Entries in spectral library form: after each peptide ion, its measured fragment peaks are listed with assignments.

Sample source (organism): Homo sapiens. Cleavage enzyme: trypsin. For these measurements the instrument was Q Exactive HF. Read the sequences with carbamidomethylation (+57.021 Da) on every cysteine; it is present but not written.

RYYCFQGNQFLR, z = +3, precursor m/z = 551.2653
(962.5121,100)
(776.4327,91)
(120.0809,75) <Imm-F>
(888.4815,49)
(444.7431,41)
(175.1191,40) <y1+>
(296.1494,36)
(775.4307,36)
(643.2616,36) <b4+>
(324.1459,35)
(734.3942,35) <y6+>
(639.3276,34)
(526.2441,28)
(129.1023,26)
(647.3917,24)
(133.0431,24) <Imm-C(cam)>
(201.1232,23)
(147.0765,19)
(159.0914,19)
(173.1283,19)
(215.1023,19)
(752.4110,18)
(147.1129,18)
(175.0722,17)
(646.3898,17)
(961.5084,17)
(496.2993,17)
(143.1178,16)
(782.5134,16)
(575.3333,15)
(207.1122,15)
(483.2347,15) <b3+>
(790.3306,15) <b5+>
(136.0756,14) <Imm-Y>
(129.0656,14)
(720.3823,13)
(187.1072,13)
(246.1259,13)
(288.2025,13) <y2+>
(912.4431,12)
(169.0968,12)
(462.2442,11)
(574.3481,11)
(845.4235,11) <y7-NH3+>
(677.3657,11) <y5+>
(848.4446,11)
(563.3259,10) <y4+>
(762.3411,10)
(235.1077,10)
(183.1125,10)
(161.0919,10)
(862.4449,10) <y7+>
(130.0860,9)
(435.2685,9) <y3+>
(501.2756,9)
(331.1056,9)
(758.4144,9)
(274.1184,9)
(688.4127,9)
(185.0915,8)
(500.2612,8)
(600.3206,8)
(302.4947,6)
(677.8426,5)
Posterior probability: 0.99